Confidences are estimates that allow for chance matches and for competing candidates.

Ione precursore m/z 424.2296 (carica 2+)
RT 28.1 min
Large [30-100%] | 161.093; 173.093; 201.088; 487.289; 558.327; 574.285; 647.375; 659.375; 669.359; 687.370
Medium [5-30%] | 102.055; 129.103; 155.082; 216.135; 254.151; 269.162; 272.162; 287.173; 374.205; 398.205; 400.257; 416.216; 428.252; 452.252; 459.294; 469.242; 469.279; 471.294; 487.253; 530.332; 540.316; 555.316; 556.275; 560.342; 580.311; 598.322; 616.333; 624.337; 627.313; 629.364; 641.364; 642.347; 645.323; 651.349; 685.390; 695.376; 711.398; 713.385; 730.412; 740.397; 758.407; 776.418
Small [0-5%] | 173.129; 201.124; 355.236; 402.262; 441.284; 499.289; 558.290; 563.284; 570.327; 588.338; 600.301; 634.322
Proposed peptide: AESKASLAA 99%
PTMs: none; Calculated monoisotopic mass: 846.4447 Da; Mass error: -0.1 ppm; Matched intensity: 67%; Neutral mass: 846.445 Da; Order taken from the database: none
Annotation:
ion	m/z
E immonium	102.055
y2	161.093
a2	173.093
SL-CO internal	173.129
b2	201.088
SL internal	201.124
SK internal	216.135
SKA-H2O internal	269.162
y6-NH3++	272.162
SKA internal	287.173
SKAS internal	374.205
b4-H2O	398.205
KASL internal	400.257
b4	416.216
b5-H2O	469.242
b5	487.253
b6-H2O	556.275
y6	560.342
b6	574.285
y7-H2O	629.364
y7	647.375
a7	659.375
b7-H2O	669.359
b7	687.370
a8	730.412
b8-H2O	740.397
b8	758.407
y8	776.418

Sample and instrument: Sample source (organism): Homo sapiens. Experimental condition: strain: HCT116; material: colon cancer cells. Enzyme field: none; sample not digested. Instrument for these spectra: Orbitrap Fusion Lumos.